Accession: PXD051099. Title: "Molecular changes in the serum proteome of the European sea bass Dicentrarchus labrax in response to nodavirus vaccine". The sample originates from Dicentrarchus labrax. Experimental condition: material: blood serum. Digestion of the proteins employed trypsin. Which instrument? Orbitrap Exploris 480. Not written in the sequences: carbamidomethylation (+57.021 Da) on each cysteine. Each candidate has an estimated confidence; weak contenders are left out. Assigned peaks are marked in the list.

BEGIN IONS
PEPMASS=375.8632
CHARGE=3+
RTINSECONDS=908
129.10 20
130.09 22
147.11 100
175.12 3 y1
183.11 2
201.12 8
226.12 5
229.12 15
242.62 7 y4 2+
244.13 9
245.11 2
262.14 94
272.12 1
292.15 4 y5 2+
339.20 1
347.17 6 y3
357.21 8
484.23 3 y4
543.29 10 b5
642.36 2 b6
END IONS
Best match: RGTLDVHGDR
Chance of being right: 90%
Close rivals: nothing close
Monoisotopic mass: 1124.5687 Da
Intensity explained: 10%
Protein: Hephaestin (cp, A0A8C4EIT7)
Location: 206-215
Neutral mass: 1124.568 Da
Order taken from the database: R1-D5, G8-D9